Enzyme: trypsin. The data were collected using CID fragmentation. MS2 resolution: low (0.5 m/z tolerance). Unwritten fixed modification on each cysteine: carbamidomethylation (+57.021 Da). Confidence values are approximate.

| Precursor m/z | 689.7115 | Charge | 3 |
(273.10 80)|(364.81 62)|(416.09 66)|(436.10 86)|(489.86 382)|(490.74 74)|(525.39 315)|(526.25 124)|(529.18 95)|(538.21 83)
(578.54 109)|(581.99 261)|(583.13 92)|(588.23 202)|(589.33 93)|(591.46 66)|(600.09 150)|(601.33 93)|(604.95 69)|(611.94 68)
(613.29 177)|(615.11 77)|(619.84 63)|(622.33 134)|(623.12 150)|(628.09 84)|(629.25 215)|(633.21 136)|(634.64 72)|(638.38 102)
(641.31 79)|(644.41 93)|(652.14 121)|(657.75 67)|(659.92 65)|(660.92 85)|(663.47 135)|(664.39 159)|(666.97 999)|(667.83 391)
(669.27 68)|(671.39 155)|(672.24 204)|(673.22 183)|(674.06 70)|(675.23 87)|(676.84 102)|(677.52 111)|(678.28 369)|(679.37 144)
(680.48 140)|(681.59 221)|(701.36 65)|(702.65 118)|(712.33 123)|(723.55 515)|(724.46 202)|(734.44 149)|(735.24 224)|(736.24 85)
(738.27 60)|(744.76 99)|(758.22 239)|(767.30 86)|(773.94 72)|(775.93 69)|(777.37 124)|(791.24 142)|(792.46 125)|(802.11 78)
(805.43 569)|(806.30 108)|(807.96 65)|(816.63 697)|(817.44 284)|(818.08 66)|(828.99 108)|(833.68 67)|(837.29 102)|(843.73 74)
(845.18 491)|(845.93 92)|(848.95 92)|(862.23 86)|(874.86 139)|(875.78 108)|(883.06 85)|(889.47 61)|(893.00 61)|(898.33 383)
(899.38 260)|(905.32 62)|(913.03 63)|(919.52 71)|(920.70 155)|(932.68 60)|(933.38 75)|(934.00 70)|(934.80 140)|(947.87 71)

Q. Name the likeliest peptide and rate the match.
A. SNAYWLGLLAHLQAASVPR - 99%

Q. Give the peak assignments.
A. 529.18 [y5], 489.86 [y9++], 525.39 [y10++], 581.99 [y11++], 638.38 [y12++], 666.97 [y13++], 723.55 [y14++], 816.63 [y15++], 273.10 [b3], 436.10 [b4], 622.33 [b5], 735.24 [b6], 905.32 [b8], 734.44 [b13++], 805.43 [b15++], 848.95 [b16++], 898.33 [y16++ or b17++], 736.24 [b6 iso1]

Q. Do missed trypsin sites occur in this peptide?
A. None were missed.